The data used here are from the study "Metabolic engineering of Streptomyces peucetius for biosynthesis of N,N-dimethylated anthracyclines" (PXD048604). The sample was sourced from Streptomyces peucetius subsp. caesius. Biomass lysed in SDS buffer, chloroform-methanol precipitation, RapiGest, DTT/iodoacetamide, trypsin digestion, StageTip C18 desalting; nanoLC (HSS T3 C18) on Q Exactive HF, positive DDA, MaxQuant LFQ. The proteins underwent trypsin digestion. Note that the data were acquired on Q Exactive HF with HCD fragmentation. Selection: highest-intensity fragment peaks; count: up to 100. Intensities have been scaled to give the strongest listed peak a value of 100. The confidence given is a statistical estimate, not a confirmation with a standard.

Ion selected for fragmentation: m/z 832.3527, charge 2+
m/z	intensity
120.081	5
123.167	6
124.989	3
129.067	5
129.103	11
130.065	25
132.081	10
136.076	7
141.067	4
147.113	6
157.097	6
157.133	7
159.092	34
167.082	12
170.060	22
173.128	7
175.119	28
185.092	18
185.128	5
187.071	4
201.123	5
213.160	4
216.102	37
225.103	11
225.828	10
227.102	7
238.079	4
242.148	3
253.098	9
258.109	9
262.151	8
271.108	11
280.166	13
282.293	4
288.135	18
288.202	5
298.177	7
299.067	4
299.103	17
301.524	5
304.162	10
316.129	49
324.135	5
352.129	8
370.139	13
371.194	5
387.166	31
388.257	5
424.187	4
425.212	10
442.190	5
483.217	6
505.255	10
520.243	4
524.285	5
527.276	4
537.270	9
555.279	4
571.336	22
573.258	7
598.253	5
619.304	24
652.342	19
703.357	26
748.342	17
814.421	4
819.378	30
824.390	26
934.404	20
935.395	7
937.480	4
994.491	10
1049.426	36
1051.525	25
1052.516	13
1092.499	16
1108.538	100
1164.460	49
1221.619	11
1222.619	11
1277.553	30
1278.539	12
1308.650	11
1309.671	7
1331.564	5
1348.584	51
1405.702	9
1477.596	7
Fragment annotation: y_1 175.119; y_2 288.202; y_4 505.255; y_5 619.304; y_6 748.342; y_7 819.378; y_8 934.404; y_9 1049.426; y_10 1164.460; y_11 1277.553; y_12 1348.584; b_2 316.129; b_3 387.166; y_12-NH3 1331.564; a_2 288.135; immonium W 159.092
Peptide: WEALDDDAENGC[Carbamidomethyl]IR, confident, 99%
PTMs: carbamidomethylation on C12
Molecular formula: C68H102N20O27S
Theoretical neutral mass: 1662.6944 Da
Precursor mass error: -2.1 ppm
Observed mass: 1662.691 Da